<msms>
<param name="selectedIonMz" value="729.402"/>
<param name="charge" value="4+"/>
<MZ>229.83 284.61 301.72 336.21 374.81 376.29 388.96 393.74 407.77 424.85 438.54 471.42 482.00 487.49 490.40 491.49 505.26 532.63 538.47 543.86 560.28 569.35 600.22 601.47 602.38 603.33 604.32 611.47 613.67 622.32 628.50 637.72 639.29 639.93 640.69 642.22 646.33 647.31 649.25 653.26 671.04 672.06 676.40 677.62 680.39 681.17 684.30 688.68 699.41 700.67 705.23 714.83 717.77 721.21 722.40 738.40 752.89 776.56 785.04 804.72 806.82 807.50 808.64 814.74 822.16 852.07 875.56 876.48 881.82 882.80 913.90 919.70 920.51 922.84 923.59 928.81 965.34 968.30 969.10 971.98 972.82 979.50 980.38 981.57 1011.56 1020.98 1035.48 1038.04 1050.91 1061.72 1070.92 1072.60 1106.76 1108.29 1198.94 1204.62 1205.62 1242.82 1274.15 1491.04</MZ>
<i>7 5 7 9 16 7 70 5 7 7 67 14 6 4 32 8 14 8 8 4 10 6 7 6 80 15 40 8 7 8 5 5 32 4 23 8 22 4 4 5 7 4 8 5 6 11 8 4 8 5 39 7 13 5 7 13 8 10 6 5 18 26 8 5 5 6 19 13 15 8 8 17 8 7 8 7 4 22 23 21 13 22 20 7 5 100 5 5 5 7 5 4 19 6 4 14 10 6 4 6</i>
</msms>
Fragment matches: 376.29 y1, 505.26 y2, 602.38 y3, 301.72 y3 2+, 979.50 y6, 490.40 y6 2+, 1204.62 y8, 971.98 y12 2+, 1020.98 y13 2+, 471.42 b2, 639.29 b4, 776.56 b5, 388.96 b5 2+, 875.56 b6, 438.54 b6 2+, 336.21 y4-H3PO4 2+, 1106.76 y8-H3PO4, 622.32 b4-NH3, 919.70 b13-H3PO4 2+, 1108.29 b16-H3PO4 2+, 968.30 b14-H3PO4 2+ or b13 2+, 705.23 p-H3PO4 4+, 603.33 y3 isotope, 876.48 b6 isotope
Candidate peptides: {"[+229.1629]-LQPAHVPIK[+229.1629]TS[+79.9663]PQPLS[+79.9663]PEK[+229.1629]": "highly likely, 85%", "[+229.1629]-LQPAHVPIK[+229.1629]T[+79.9663]SPQPLS[+79.9663]PEK[+229.1629]": "less likely, 15%"}
PTMs: a TMT 6/10/11-plex tag on the N-terminus, a TMT 6/10/11-plex tag on K9, phosphorylation on S11, phosphorylation on S16 and a TMT 6/10/11-plex tag on K19 | Calculated monoisotopic mass: 2913.5739 Da | Matched intensity: 51% | Protein match: Drebrin-like protein (Abp1, Q9VU84) | Position in protein: 227-245 | Protein's organism: Drosophila melanogaster | Observed mass: 2913.579 Da | Residues the ladder does not order: L1-Q2, P3-A4, I8-S11, P12-Q13, P14-S16

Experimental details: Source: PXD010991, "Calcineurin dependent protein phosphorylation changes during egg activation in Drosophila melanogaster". The analysed material came from Drosophila melanogaster. Conditions of this sample: material: mature oocytes and activated unfertilized eggs (mixed in TMT set); extract: global proteome (high-pH reversed-phase fractions combined); mixed conditions: control and calcineurin-perturbed germline, oocyte and activated egg. Proteolysis: trypsin. The instrument was Orbitrap Fusion. Expect fragment mass errors of up to 0.5 m/z.